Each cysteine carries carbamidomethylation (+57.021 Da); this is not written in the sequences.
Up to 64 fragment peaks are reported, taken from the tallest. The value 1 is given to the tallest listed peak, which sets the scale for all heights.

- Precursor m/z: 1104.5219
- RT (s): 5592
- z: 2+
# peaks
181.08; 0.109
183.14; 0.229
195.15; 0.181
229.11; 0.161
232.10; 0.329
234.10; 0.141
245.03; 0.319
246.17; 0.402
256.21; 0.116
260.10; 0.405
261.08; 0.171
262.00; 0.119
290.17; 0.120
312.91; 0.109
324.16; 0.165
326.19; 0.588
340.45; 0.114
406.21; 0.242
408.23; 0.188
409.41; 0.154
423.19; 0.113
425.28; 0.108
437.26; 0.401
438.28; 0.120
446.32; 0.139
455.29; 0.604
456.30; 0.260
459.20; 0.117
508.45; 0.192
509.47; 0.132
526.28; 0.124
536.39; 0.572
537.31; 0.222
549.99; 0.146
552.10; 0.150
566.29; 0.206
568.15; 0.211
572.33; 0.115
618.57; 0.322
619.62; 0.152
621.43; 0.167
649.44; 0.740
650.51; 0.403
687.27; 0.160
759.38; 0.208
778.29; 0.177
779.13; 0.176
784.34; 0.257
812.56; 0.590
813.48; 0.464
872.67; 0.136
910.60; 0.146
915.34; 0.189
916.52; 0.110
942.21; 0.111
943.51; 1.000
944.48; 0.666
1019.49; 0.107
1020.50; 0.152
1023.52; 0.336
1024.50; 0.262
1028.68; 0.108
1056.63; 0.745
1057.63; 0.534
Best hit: HGLEVIYMIEPIDEYCVQ
Estimated probability: 0.99
PTMs: only the fixed ones
Formula: C99H150N22O31S2
Calculated monoisotopic mass: 2207.0279 Da
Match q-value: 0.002
From protein: Heat shock protein HSP 90-alpha (Hsp90aa1, P07901)
Residues: 515-532
Species: Mus musculus
Precursor neutral mass: 2207.029 Da
Termini: one end was not made by the enzyme
Ion assignments: 195.15 -> b2; 246.17 -> y2; 290.17 -> b3-H2O; 406.21 -> y3; 437.26 -> b4; 438.28 -> b4 M+1; 508.45 -> a5; 536.39 -> b5; 537.31 -> b5 M+1; 621.43 -> a6; 649.44 -> b6; 650.51 -> b6 M+1; 812.56 -> b7; 943.51 -> b8; 944.48 -> b8 M+1; 1023.52 -> y8; 1024.50 -> y8 M+1; 1056.63 -> b9; 1057.63 -> b9 M+1

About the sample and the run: The origin of the sample is Mus musculus. The study asks which proteins the TP53 target E3 ubiquitin ligase RNF144B controls during suppression of transformation. Oncogene-expressing (E1A and HRas G12V) mouse embryonic fibroblasts carrying a control shRNA against Renilla luciferase or an shRNA against Rnf144b were compared by label-free steady-state proteomics in three biological replicates each. Experimental condition: material: oncogene-expressing (E1A, HRas G12V) mouse embryonic fibroblasts; genotype: Rnf144b knockdown (shRNA); medium: DMEM with 10% FBS. Cleavage enzyme: trypsin. Spectra were recorded on Orbitrap Eclipse using HCD fragmentation. The fragment scans are low resolution (about ±0.5 m/z).